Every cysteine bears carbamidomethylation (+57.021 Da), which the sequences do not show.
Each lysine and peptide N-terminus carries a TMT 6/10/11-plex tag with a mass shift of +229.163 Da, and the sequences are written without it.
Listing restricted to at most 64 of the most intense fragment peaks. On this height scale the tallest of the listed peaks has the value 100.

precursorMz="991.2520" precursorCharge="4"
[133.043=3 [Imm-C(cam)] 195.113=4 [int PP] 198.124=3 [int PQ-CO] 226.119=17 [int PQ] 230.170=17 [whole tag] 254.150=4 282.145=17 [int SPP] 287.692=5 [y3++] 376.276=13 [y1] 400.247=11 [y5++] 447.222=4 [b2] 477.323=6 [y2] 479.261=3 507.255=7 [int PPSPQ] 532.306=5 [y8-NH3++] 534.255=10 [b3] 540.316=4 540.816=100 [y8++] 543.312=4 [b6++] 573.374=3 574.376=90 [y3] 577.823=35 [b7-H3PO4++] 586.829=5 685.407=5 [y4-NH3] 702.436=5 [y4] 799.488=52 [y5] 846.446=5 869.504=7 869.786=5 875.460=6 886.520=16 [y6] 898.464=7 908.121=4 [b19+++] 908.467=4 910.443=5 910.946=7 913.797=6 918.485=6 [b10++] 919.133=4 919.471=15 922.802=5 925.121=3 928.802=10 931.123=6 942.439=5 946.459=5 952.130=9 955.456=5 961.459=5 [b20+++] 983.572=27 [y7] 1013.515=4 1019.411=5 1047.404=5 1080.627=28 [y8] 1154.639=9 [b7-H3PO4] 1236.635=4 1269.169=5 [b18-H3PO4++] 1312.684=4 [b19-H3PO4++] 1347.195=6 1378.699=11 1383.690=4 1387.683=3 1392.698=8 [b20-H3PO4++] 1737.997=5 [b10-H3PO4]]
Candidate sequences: {"GCSPPKS(+79.97)PEKPPQSSSSESCPPSPQPTK": 0.99}
Modifications: phosphorylation on S7
Molecular formula: C155[13C]16H278N39[15N]4O57PS2
Intensity explained: 75%
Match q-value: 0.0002
Protein's organism: Rattus norvegicus

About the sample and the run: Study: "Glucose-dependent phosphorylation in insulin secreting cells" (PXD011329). Species of origin: Rattus norvegicus. Recorded for this sample: strain: INS-1E; material: cell lysate; medium: Krebs-Ringer bicarbonate HEPES buffer; extract: TiO2 phosphopeptide-enriched; multiplexed conditions: high glucose 16.7 mM and low glucose 2.5 mM at 5, 30 and 60 min. Peptides were generated by digestion with trypsin. The spectra were recorded on LTQ Orbitrap Elite.